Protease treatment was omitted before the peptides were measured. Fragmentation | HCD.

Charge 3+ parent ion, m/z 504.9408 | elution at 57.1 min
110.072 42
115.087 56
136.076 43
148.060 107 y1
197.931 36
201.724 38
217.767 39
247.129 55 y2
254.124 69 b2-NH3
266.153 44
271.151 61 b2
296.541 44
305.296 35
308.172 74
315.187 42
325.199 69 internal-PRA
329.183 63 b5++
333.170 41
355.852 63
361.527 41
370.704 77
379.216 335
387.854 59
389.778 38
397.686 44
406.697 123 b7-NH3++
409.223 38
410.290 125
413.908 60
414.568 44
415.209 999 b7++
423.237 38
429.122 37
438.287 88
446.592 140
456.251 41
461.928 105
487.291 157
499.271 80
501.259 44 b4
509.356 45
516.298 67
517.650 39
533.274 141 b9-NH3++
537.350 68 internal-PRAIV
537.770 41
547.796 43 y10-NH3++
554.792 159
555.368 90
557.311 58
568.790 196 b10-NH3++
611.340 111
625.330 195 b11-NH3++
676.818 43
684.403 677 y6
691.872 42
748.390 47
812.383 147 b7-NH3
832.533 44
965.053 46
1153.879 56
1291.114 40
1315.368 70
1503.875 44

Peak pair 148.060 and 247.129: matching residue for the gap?
A difference of 99.069 is observed; it matches valine (V), residue mass 99.068.

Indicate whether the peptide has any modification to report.
No reportable modification.

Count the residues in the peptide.
Peptide length = 13 residues.

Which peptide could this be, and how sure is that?
NRMVRGDPRAIVE (confidence 99%)

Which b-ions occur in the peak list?
b2, b4, b5 and b7.